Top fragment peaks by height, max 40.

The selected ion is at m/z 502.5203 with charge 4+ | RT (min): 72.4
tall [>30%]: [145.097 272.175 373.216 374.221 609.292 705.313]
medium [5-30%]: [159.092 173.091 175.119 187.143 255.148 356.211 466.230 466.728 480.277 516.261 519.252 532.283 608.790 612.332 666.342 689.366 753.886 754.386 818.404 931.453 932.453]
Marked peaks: 145.097 -> a2; 173.091 -> b2; 175.119 -> y1; 532.283 -> y8++; 612.332 -> y15+++; 689.366 -> y11++; 753.886 -> y12++
Match: TASLKEGEKPVFYRPER
Assignment confidence: 0.90
Close rivals: none
Modified residues: none
Mass error: -3.2 ppm
Share of listed intensity explained: 22%
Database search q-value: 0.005
Observed mass: 2006.052 Da
Order not fixed by the main ion series: T1-A2, S3-K5, G7-K9, P10-E16

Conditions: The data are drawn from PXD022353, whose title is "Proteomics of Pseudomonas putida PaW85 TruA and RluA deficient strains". The biological material was derived from Pseudomonas putida KT2440. Experimental condition: strain: PaW85 (KT2440 isogenic); material: whole cells; genotype: wild type; medium: M9 glucose + casamino acids; time: mid-log phase. Digestion enzyme: trypsin. Spectra from LTQ Orbitrap XL.